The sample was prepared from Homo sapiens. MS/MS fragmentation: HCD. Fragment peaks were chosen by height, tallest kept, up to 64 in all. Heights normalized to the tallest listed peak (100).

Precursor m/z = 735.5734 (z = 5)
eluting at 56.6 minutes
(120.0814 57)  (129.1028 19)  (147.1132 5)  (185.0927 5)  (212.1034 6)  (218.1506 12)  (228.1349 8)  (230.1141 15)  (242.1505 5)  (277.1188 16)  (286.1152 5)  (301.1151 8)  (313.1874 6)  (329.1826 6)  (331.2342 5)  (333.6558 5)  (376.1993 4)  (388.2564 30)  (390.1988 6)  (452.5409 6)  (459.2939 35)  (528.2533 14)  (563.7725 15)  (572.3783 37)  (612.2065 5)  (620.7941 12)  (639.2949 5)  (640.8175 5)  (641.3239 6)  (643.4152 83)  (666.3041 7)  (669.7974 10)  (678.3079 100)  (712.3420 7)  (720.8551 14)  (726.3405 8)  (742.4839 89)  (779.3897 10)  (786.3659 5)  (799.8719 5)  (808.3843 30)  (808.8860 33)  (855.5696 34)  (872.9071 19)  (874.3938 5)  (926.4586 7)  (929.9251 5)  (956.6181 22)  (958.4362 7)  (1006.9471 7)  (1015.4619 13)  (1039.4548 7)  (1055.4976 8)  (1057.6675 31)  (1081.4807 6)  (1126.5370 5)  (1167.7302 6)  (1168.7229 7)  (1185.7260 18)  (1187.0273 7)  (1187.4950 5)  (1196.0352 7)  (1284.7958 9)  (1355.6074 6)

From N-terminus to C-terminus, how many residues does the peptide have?
Peptide length = 34 residues.

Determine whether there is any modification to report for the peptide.
No, there is none to report.

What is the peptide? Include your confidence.
#1 GMKPHDIFEANDLFENGNMTQVQTTLVALAGLAK	0.99

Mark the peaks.
678.3079: b12 2+, 742.4839: y8, 643.4152: y7, 120.0814: imm F, 572.3783: y6, 459.2939: y5, 855.5696: y9, 808.8860: b14 2+ iso1, 1057.6675: y11, 808.3843: b14 2+, 388.2564: y4, 956.6181: y10, 129.1028: y1-H2O, 872.9071: b15 2+, 1185.7260: y12, 277.1188: int FE, 563.7725: b10 2+, 230.1141: int TQ, 528.2533: b9 2+, 1015.4619: b18 2+, 620.7941: b11 2+, 218.1506: y2, 669.7974: b12-NH3 2+, 779.3897: b7, 1284.7958: y13, 228.1349: int QV, 726.3405: b13-NH3 2+, 301.1151: int AND, 1055.4976: b9, 1006.9471: b18-NH3 2+, 1187.0273: b21-NH3 2+, 958.4362: b17 2+, 666.3041: b6, 926.4586: b8, 313.1874: int ALAG, 212.1034: int TQ-H2O, 1355.6074: b12, 390.1988: b7 2+, 329.1826: int TQV, 452.5409: b12 3+, 333.6558: b6 2+, 147.1132: y1, 242.1505: int LAG, 1126.5370: b10, 286.1152: int NGN, 331.2342: y3, 929.9251: b16 2+, 799.8719: b14-NH3 2+, 639.2949: b17 3+

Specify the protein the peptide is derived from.
Calponin-3 (CNN3, Q15417), residues 97 to 130.

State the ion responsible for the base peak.
The peak at m/z 678.3079 comes from b12 2+, that is, the first 12 residues (GMKPHDIFEAND), charge 2+.

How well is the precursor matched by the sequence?
Computed m/z 735.5729, giving +0.7 ppm error.